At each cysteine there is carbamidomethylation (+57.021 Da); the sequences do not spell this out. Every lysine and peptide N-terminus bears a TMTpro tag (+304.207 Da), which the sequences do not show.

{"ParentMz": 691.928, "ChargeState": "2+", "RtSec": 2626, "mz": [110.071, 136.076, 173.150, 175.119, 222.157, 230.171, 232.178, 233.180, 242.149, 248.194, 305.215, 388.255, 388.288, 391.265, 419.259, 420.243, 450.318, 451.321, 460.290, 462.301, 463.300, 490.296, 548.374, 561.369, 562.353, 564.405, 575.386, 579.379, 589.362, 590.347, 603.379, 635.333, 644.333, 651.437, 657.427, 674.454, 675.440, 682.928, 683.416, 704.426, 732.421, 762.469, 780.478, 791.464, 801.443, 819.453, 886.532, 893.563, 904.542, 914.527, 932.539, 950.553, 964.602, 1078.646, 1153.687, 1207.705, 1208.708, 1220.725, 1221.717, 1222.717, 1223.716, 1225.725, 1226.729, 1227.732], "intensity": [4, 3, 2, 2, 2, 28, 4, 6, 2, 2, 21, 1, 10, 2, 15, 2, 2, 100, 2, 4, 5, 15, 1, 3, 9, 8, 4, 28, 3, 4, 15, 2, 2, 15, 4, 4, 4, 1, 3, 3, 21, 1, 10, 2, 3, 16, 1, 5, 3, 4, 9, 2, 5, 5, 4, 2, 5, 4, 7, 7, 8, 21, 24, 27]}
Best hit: NALESLK
Conf.: very high
Modified residues: only the fixed ones | Calculated mass: 1381.8426 Da | Bond coverage: 6 of 6 | Protein: Centromere-associated protein E (CENPE, Q02224) | Protein positions: 968-974 | Protein's organism: Homo sapiens | Measured neutral mass: 1381.841 Da | Residues whose order the peaks leave open: none
Ion assignments: cleaved tag at 305.215 | a1 at 391.265 | b1 at 419.259 | y1 at 451.321 | a2 at 462.301 | b2 at 490.296 | y2 at 564.405 | a3 at 575.386 | b3 at 603.379 | y3 at 651.437 | parent-H2O 2+ at 682.928 | parent-NH3 2+ at 683.416 | a4 at 704.426 | b4 at 732.421 | y4-H2O at 762.469 | y4 at 780.478 | a5 at 791.464 | b5-H2O at 801.443 | b5 at 819.453 | y5 at 893.563 | a6 at 904.542 | b6-H2O at 914.527 | b6 at 932.539 | y6 at 964.602

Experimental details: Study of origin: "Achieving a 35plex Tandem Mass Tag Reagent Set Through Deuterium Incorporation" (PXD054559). The sample comes from Homo sapiens. Peptides were produced with trypsin as the protease. Fragmentation = HCD.